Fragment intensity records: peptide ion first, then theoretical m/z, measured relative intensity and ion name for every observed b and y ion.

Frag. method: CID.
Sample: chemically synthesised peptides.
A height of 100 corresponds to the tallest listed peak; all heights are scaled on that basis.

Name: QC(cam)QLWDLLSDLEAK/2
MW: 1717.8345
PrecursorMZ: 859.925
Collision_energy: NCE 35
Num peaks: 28
289.096 11 b2
347.193 11 y3
388.213 1 y7^2
417.155 11 b3
460.277 15 y4
502.269 4 y9^2
530.239 10 b4
575.304 33 y5
595.309 3 y10^2
651.851 3 y11^2
662.336 93 y6
715.880 52 y12^2
716.318 40 b5
775.420 62 y7
795.895 22 y13^2
831.345 16 b6
888.504 34 y8
944.429 10 b7
1003.531 100 y9
1057.514 19 b8
1144.546 7 b9
1189.610 70 y10
1259.573 8 b10
1302.694 21 y11
1372.657 4 b11
1430.753 11 y12
1501.699 8 b12
1572.736 10 b13

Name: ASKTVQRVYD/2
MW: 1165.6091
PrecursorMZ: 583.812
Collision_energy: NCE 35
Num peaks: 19
287.171 8 b3
297.108 13 y2
386.227 9 b7^2
388.219 16 b4
396.177 2 y3
435.761 32 b8^2
440.730 4 y7^2
487.287 12 b5
504.777 55 y8^2
517.293 65 b9^2
548.293 19 y9^2
552.278 47 y4
615.346 4 b6
680.336 35 y5
771.447 9 b7
779.405 40 y6
870.516 17 b8
880.452 100 y7
1008.547 1 y8

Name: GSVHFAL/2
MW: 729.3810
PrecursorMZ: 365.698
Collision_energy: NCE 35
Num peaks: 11
132.102 32 y1
145.061 4 b2
203.139 3 y2
300.150 14 b6^2
337.187 14 y6^2
350.207 4 y3
381.188 6 b4
487.266 4 y4
528.257 5 b5
586.335 14 y5
599.294 100 b6

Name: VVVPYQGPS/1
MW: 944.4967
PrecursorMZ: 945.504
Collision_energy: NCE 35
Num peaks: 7
388.183 3 y4
551.246 1 y5
648.299 100 y6
686.387 15 b6
743.409 12 b7
747.367 14 y7
840.461 21 b8

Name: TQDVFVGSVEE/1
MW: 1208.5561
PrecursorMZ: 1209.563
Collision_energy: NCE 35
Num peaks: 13
444.209 6 b4
463.203 3 y4
520.225 5 y5
591.277 12 b5
619.293 38 y6
690.346 51 b6
747.367 9 b7
766.362 52 y7
834.399 26 b8
865.430 6 y8
933.468 100 b9
980.457 5 y9
1062.510 69 b10